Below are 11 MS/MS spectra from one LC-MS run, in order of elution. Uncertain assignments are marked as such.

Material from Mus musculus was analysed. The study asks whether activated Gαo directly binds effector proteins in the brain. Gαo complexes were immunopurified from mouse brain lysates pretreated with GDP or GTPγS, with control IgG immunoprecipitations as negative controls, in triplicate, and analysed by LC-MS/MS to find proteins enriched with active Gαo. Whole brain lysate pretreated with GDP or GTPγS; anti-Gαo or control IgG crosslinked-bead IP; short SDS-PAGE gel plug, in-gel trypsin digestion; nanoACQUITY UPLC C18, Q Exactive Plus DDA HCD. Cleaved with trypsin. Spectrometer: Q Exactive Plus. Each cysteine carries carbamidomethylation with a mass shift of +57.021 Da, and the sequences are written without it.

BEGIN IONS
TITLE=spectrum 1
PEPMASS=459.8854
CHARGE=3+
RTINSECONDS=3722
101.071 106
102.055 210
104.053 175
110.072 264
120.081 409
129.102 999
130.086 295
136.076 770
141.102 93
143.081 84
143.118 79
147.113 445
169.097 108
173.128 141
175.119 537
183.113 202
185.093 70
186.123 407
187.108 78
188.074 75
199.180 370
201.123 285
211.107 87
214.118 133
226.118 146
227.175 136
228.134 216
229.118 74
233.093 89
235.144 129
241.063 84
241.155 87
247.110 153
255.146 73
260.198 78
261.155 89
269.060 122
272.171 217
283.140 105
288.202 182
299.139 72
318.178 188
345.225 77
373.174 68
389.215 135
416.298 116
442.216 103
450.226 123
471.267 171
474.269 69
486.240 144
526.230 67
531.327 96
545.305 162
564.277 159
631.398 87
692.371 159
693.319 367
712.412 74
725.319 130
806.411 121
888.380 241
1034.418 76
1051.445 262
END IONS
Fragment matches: y1-H2O (129.102); y1-NH3 (130.086); imm(Y) (136.076); y1 (147.113); b2-NH3 (211.107); b2 (228.134); y2 (261.155); y3 (318.178); y4 (389.215); y9++ (526.230); y7 (725.319); y8 (888.380); y9-NH3 (1034.418); y9 (1051.445)
Matches:
- INVYYNEAAGNK, carrying a sodium ion in place of a proton (+21.982 Da) at an undetermined site: 90%
Protein's organism: Mus musculus

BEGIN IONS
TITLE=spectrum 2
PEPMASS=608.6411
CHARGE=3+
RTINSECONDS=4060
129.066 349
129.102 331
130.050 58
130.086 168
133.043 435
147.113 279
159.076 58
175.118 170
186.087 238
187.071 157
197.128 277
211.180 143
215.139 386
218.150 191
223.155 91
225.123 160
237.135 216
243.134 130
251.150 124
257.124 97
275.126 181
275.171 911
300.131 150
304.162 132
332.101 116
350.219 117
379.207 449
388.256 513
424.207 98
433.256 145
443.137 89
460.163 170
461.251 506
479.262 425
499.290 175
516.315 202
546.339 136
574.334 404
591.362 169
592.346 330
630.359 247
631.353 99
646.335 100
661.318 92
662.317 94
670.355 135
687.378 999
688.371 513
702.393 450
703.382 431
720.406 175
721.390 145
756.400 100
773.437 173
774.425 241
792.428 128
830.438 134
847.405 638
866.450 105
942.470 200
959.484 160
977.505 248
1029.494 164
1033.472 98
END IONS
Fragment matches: int. AG (129.066); y1-H2O (129.102); y1-NH3 (130.086); imm(C(cam)) (133.043); y1 (147.113); int. GQ(+0.98)-CO (159.076); int. GQ(+0.98) (187.071); a2 (215.139); y2 (218.150); int. HI-CO (223.155); b2-H2O (225.123); int. VH (237.135); b2 (243.134); int. HI (251.150); int. QAG (257.124); y3 (275.171); int. GNQ (300.131); int. CGN (332.101); int. IVH (350.219); int. HIQ (379.207); y4 (388.256); y8++ (424.207); int. CGNQ (460.163); b4-H2O (461.251); b4 (479.262); y5-NH3 (499.290); y5 (516.315); b5-H2O (574.334); b5 (592.346); y6 (630.359); y7-NH3 (670.355); y7 (687.378); b6-H2O (702.393); b6-NH3 (703.382); b6 (720.406); b7-H2O (773.437); y8 (847.405); b9-H2O (959.484); b9 (977.505); y10 (1033.472)
Matches:
- EIVHIQAGQ(+0.98)CGNQIGAK: 90%
Calculated mass: 1822.8996 Da; Error: +1.0 ppm; Matched intensity: 75%

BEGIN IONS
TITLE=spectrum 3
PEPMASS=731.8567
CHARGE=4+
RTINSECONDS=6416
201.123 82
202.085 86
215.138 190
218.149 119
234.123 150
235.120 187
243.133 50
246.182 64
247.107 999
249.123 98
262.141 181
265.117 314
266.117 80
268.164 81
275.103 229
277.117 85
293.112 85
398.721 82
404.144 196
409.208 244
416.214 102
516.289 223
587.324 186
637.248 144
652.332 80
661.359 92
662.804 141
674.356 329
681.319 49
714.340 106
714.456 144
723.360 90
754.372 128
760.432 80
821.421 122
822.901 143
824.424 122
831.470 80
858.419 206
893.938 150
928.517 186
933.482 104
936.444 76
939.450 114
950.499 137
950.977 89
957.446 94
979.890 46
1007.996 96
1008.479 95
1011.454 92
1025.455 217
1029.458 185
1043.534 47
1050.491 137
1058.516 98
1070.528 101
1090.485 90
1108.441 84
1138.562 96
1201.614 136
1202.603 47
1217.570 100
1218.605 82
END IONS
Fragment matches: y2-NH3 (201.123); y2 (218.149); y6 (652.332); b5 (681.319); y13++ (754.372); y14++ (822.901); y15++ (858.419); y16++ (893.938); b16-NH3++ (957.446); y18++ (1007.996); b8 (1025.455); y19++ (1058.516)
Matches:
- KFEEFQTDLAAHEERVNEVSQ(+0.98)FAAK: 75%
- KFEEFQTDLAAHEERVN(+0.98)EVSQFAAK: 10%
- something else: 15%
Too few site-determining ions to place the modification firmly.
Protein's organism: Mus musculus

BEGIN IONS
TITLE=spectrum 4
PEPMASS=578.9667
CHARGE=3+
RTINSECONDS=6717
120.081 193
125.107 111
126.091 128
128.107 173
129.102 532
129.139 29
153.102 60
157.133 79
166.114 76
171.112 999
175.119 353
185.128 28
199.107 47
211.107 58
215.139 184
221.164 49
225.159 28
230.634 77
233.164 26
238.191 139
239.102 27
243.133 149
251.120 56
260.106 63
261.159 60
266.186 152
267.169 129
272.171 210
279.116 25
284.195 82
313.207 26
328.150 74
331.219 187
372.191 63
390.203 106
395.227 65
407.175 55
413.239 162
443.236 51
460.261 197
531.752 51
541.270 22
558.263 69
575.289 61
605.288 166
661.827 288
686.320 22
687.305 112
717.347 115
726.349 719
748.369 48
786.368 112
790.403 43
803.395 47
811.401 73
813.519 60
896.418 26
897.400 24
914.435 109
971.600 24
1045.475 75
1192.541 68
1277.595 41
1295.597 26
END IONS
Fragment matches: imm(F) (120.081); a1 (128.107); y2++ (166.114); y1 (175.119); int. EI-CO (215.139); y3++ (230.634); int. IF-CO (233.164); int. EI (243.133); int. FM-CO (251.120); int. MQ (260.106); int. IF (261.159); b2-H2O (266.186); b2-NH3 (267.169); int. FM (279.116); b2 (284.195); y2-H2O (313.207); y2 (331.219); int. EIF-H2O (372.191); int. EIF (390.203); b3-H2O (395.227); int. FMQ (407.175); b3 (413.239); y3-NH3 (443.236); y3 (460.261); y8++ (531.752); y4-NH3 (558.263); y4 (575.289); y9++ (605.288); y10++ (661.827); y5-H2O (686.320); y5-NH3 (687.305); y11-H2O++ (717.347); y11++ (726.349); y6-NH3 (786.368); y12++ (790.403); y6 (803.395); y7-NH3 (914.435); y8-NH3 (1045.475); y9-NH3 (1192.541)
Matches:
- (+42.01)-LKEIFMQVEDERR: 80%
- LK(+42.01)EIFMQVEDERR: 5%
- something else: 15%
Too few site-determining ions to place the modification firmly.
Protein's organism: Mus musculus

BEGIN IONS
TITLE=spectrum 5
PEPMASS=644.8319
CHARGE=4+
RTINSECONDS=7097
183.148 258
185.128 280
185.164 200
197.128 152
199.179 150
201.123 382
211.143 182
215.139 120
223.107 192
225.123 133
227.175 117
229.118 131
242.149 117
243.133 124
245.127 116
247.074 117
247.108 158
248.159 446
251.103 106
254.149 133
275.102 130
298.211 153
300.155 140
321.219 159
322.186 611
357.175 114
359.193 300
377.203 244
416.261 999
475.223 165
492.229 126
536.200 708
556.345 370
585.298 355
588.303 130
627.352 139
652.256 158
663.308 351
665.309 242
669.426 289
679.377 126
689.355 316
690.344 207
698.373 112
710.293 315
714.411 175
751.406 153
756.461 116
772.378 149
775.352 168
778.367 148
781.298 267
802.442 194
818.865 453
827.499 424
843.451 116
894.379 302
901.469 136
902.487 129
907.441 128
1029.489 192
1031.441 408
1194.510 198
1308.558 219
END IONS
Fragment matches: y2 (248.159); int. ALL (298.211); int. DAL (300.155); y3-H2O (359.193); y3 (377.203); y4 (492.229); b5 (556.345); y5 (652.256); b6 (669.426); y11-NH3++ (710.293); b7 (756.461); y12++ (775.352); y6 (781.298); y13++ (818.865); b8 (827.499); y7 (894.379); y8 (1031.441); y9 (1194.510); y10 (1308.558)
Matches:
- KKDALLSALSIQNYHLECN(+0.98)ETK: 99%
Calculated mass: 2575.2952 Da; Error: +1.3 ppm; Matched intensity: 35%; Protein's organism: Mus musculus

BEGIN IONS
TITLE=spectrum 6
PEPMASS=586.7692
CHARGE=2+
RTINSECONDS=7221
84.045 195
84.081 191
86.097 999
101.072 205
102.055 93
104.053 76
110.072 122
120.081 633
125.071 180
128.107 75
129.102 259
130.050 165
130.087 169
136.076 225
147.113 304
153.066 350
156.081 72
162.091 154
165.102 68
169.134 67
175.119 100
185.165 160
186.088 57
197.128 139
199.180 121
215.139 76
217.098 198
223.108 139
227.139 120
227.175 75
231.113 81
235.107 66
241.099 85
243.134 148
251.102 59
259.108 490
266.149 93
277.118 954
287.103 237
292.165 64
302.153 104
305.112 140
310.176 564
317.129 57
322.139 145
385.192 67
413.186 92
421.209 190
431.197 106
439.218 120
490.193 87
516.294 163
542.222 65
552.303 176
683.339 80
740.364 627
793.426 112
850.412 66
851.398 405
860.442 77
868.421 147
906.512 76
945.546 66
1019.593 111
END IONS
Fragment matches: imm(E-H2O) (84.045); imm(K-NH3) (84.081); imm(L/I) (86.097); imm(Q) (101.072); imm(E) (102.055); imm(M) (104.053); imm(F) (120.081); y1-H2O (129.102); a1 (130.050); y1-NH3 (130.087); imm(Y) (136.076); y1 (147.113); int. QG (186.088); int. LE-CO (215.139); int. LE (243.134); a2 (277.118); b2-H2O (287.103); y2-H2O (292.165); int. GML (302.153); b2 (305.112); y2 (310.176); int. QGM (317.129); y3-H2O (421.209); int. GMLE (431.197); y3 (439.218); b4 (490.193); y4 (552.303); y5 (683.339); y6 (740.364); y7-H2O (850.412); y7-NH3 (851.398); y7 (868.421)
Matches:
- (+42.01)-DFQGMLEYK: 80%
- something else: 20%

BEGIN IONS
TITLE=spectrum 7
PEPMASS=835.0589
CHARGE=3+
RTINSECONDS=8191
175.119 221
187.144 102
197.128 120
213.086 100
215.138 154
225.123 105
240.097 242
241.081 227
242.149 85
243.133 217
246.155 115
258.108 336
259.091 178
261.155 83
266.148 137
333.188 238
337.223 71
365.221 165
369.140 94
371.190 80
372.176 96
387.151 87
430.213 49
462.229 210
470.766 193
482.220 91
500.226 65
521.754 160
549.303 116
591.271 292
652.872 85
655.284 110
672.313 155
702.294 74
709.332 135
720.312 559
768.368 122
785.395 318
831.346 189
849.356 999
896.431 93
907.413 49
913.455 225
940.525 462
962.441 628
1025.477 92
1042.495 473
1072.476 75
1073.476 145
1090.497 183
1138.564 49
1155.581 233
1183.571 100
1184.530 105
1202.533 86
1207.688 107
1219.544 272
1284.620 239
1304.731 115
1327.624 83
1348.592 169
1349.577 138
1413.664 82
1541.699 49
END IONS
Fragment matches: y1 (175.119); int. EL-CO (215.138); int. EL-H2O (225.123); int. QE-H2O (240.097); int. EE-H2O (241.081); int. IQ (242.149); int. EL (243.133); y2 (246.155); int. QE (258.108); int. EE (259.091); y3 (333.188); int. EEQ-H2O (369.140); int. IQE (371.190); int. ELE (372.176); int. EEQ (387.151); b3 (430.213); y4 (462.229); b8++ (521.754); y5 (591.271); b5-NH3 (655.284); b5 (672.313); y6 (720.312); b6-NH3 (768.368); b6 (785.395); y7-H2O (831.346); y7 (849.356); b7-NH3 (896.431); b7 (913.455); y8 (962.441); b8-NH3 (1025.477); b8 (1042.495); y9-NH3 (1073.476); y9 (1090.497); b9 (1155.581); y10 (1219.544); b10 (1284.620); y11 (1348.592); b11 (1413.664)
Matches:
- (+26.02)-KM(+15.99)QQNIQELEEQLEEEESAR: 85%
- something else: 15%
Calculated mass: 2502.1544 Da; Error: +0.2 ppm; Matched intensity: 74%; Protein's organism: Mus musculus

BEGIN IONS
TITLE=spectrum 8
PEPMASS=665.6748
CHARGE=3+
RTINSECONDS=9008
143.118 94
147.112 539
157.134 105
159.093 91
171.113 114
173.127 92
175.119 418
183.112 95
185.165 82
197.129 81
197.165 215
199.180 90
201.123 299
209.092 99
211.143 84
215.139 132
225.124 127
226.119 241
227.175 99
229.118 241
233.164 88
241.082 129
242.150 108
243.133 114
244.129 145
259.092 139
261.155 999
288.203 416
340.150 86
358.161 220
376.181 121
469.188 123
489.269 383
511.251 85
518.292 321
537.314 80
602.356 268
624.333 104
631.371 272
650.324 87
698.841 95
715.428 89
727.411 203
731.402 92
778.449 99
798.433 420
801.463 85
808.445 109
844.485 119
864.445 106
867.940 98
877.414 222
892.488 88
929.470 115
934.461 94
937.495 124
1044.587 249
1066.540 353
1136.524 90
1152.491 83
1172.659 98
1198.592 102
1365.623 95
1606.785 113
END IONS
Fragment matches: y1 (147.112); int. LGA (242.150); y2-NH3 (244.129); y2 (261.155); int. IED-H2O (340.150); int. IED (358.161); y3 (376.181); y4 (489.269); y5 (602.356); y13++ (698.841); y6 (715.428); b7 (727.411); b8 (798.433); b16++ (867.940); y16++ (877.414); b9 (929.470); y8 (937.495); y9 (1066.540); y15-H2O (1606.785)
Matches:
- KIEDLGAAMEEALILDNK with a sodium ion in place of a proton (+21.982 Da) (unlocalised): 90%
Protein's organism: Mus musculus

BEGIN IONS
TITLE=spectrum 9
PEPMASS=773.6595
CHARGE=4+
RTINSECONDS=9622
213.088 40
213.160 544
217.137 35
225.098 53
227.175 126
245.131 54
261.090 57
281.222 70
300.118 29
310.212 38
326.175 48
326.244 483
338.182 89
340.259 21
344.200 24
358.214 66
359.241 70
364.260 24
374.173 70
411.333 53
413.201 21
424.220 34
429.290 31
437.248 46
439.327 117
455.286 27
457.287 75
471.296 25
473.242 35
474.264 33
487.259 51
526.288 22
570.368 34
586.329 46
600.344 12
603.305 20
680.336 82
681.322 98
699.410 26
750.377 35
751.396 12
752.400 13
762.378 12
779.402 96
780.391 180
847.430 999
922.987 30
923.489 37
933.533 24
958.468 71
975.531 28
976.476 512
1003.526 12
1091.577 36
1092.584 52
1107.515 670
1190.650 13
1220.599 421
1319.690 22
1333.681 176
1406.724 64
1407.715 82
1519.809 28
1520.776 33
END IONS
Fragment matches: b2 (225.098); b3 (338.182); b4 (437.248); b6 (681.322); y13-H2O++ (751.396); a7 (752.400); b7-H2O (762.378); b7 (780.391); y16++ (922.987); y16++ isotope (923.489); y9 (1091.577); y10 (1190.650); y11 (1319.690); y12 (1406.724); b26-H2O++ (1407.715); y13 (1519.809)
Matches:
- SHLVN(+0.98)EVPVLASPDLLSEVSEMKQDLIK: 60%
- SHLVNEVPVLASPDLLSEVSEMKQDLIK selected as M+1: 20%
- something else: 20%

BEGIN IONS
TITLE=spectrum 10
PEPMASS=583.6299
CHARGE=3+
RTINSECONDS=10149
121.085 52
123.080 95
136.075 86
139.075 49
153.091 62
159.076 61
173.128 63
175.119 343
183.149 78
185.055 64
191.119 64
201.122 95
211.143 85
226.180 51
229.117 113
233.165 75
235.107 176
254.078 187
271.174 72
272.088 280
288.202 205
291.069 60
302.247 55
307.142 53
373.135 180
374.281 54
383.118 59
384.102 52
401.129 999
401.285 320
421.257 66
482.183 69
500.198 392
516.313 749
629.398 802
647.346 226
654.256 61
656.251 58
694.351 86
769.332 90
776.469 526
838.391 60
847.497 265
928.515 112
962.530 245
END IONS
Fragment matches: int. SL-CO (173.128); y1 (175.119); int. SL (201.122); int. EV (229.117); b2-H2O (254.078); y2-NH3 (271.174); b2 (272.088); y2 (288.202); a3 (373.135); b3-H2O (383.118); b3-NH3 (384.102); b3 (401.129); y3 (401.285); b4-H2O (482.183); b4 (500.198); y4 (516.313); y5 (629.398); b6-H2O (656.251); b7-H2O (769.332); y6 (776.469); y7 (847.497); y8 (962.530)
Matches:
- (+42.01)-NDEVSSLDAFLDLIR: 85%
- something else: 15%
Calculated mass: 1747.8628 Da; Error: +2.9 ppm; Matched intensity: 77%; Protein's organism: Mus musculus

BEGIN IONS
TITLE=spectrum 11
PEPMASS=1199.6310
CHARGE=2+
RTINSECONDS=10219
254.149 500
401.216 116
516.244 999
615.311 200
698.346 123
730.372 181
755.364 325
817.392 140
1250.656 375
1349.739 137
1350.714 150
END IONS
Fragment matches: b2 (254.149); b3 (401.216); b4 (516.244); b5 (615.311); b6-H2O (698.346); b7-H2O (755.364); y11 (1250.656)
Matches:
- (+26.02)-INFDVTGYIVGANIETYLLEK: 40%
- something else: 60%